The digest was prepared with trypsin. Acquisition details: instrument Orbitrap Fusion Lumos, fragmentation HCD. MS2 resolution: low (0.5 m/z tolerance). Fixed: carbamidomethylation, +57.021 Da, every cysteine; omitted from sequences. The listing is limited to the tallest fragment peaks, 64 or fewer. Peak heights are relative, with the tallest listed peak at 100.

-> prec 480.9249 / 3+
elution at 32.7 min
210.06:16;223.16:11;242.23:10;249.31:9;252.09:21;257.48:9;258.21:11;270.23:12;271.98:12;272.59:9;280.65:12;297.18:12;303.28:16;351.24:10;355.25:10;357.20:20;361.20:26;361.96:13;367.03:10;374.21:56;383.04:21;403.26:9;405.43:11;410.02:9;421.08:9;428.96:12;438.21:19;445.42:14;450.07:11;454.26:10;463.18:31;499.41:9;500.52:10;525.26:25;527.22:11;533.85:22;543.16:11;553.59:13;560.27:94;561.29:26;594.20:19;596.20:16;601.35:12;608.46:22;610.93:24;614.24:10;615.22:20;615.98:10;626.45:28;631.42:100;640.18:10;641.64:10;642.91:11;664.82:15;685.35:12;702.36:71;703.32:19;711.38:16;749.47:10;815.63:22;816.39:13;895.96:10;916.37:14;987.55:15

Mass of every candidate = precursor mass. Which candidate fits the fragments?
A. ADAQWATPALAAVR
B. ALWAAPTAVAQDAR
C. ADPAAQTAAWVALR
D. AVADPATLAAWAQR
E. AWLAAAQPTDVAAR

D (AVADPATLAAWAQR).

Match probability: 99%
Peak identities:
b3 242.23
y2 303.28
b4 357.20
y3 374.21
b5 454.26
b6 525.26
y4 560.27
y4 M+1 561.29
y5 631.42
y13^2+ or y6-NH3 685.35
y6 702.36
y6 M+1 703.32
y9 987.55